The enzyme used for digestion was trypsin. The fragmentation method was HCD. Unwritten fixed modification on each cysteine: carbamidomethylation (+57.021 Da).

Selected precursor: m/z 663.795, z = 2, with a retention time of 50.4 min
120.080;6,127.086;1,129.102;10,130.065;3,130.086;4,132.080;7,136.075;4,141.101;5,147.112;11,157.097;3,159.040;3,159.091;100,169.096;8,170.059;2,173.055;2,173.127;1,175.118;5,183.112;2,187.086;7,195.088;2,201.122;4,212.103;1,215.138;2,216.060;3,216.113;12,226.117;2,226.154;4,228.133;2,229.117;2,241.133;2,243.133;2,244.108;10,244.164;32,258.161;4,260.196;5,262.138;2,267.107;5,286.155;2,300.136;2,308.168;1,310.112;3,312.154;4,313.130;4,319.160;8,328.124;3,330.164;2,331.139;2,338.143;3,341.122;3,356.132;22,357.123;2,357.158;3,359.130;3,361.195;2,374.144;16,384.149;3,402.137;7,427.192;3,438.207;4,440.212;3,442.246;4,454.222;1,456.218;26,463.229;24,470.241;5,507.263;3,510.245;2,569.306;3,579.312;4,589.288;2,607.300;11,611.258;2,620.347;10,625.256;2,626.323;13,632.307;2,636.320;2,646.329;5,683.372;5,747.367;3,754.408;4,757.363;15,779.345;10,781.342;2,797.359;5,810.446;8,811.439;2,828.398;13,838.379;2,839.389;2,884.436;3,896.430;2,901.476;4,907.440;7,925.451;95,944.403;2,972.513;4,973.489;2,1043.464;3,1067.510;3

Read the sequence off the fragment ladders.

Precursor (2+) at m/z 663.795: neutral mass 1325.575 Da.

We read the y series from the C-terminus, starting from water plus a proton (19.018):
y1 147.112: +128.094 = K
y2 262.138: +115.026 = D
y3 319.160: +57.022 = G
y4 456.218: +137.058 = H
y5 569.306: +113.088 = L/I
y6 626.323: +57.017 = G
y7 757.363: +131.040 = M
y8 828.398: +71.035 = A
y9 925.451: +97.053 = P
From the final y ion to the whole peptide (MH+): 401.13 = an unresolved gap

b series, N-terminal residue first, counted from a proton (1.007):
b1 159.040: +158.033 = D with the terminal +43.01
b2 216.060: +57.020 = G
b3 402.137: +186.077 = W

The matched sequence, [+43.0058]-DGWPAMGIHGDK, has a theoretical mass of 1325.582 Da. The steps do not tell L from I, so the letters chosen there are not shown by the ladders.

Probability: 99%
Peak assignments: y1-H2O 129.102; y1-NH3 130.086; int PA-CO 141.101; y1 147.112; b1 159.040; imm(W) 159.091; int PA 169.096; int GD 173.055; int HG 195.088; b2 216.060; int GW-CO 216.113; int GW 244.108; y2 262.138; int PAM 300.136; int GIH 308.168; int HGD 310.112; y3 319.160; int PAMG 357.158; a3 374.144; b3 402.137; y4-H2O 438.207; y9-H2O++ 454.222; y4 456.218; y9++ 463.229; int PAMGI 470.241; y5 569.306; int PAMGIH 607.300; y6 626.323; y7 757.363; y8 828.398; y9-H2O 907.440; y9 925.451